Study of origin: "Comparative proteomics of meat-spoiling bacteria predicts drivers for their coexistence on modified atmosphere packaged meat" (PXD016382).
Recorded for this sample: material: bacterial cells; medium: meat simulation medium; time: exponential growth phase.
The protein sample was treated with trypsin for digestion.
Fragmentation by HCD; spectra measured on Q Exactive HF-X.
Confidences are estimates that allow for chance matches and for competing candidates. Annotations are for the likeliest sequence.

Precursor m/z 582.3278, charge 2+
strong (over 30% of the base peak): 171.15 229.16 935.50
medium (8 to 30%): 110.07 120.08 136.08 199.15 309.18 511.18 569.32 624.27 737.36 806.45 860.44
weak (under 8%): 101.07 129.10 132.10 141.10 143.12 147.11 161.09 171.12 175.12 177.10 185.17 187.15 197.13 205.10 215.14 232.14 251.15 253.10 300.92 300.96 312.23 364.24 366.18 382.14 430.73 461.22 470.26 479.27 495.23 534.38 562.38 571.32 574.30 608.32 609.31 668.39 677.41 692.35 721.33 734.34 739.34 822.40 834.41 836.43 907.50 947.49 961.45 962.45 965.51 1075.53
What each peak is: y1 +L = 132.10 | y2 +P = 229.16 | y6 = 739.34 | y8 +IL = 965.51 | b2 +VV = 199.15 | b3 +I = 312.23 | b5 +LH = 562.38 | b6 +D = 677.41 | b7 +E = 806.45 | b8 +E = 935.50 | y6-H2O = 721.33 | y7-H2O = 834.41 | y8-H2O = 947.49 | a2 = 171.15 | a5 = 534.38 | a8 = 907.50 | int. LH = 251.15 | int. HD = 253.10 | int. ILH = 364.24 | int. LHD = 366.18 | int. HDE = 382.14 | int. ILHD = 479.27 | int. LHDE = 495.23 | int. HDEE = 511.18 | Imm-H = 110.07
Match: VVILHDEEPL (prob. 0.99)
Modifications: none | Theoretical neutral mass: 1162.6234 Da | Observed mass: 1162.641 Da | Order not shown by the fragments: none